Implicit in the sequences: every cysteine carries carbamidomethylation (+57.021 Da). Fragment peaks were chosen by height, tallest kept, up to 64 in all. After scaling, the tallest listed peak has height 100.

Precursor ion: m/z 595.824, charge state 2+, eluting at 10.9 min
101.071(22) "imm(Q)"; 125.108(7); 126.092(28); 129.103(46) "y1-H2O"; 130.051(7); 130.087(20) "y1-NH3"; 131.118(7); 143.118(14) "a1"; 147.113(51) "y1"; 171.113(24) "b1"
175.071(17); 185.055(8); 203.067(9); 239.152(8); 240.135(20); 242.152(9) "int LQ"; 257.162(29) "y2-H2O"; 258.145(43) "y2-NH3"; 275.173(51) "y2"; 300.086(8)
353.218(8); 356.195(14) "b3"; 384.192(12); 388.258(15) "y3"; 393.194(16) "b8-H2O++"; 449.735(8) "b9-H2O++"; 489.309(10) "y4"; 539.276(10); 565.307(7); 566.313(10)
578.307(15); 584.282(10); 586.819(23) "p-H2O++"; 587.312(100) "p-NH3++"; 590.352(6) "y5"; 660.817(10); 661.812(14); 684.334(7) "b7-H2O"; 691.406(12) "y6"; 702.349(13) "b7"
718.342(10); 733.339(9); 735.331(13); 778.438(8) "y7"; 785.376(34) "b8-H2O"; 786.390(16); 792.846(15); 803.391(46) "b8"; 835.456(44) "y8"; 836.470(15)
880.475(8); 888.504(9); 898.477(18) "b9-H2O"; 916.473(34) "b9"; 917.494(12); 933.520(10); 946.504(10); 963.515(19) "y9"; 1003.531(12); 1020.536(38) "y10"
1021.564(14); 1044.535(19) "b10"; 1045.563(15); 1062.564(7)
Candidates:
1. [+42.0106]-KGQGSTTTLQK 99%
Molecular formula: C49H87N15O19
Calculated mass: 1189.6303 Da
Matched intensity: 67%
Backbone bonds with an ion: 10 of 10
Organism: Homo sapiens
Residues whose order the peaks leave open: none

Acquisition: Species: Homo sapiens. Digested with trypsin. Fragmentation was done with HCD.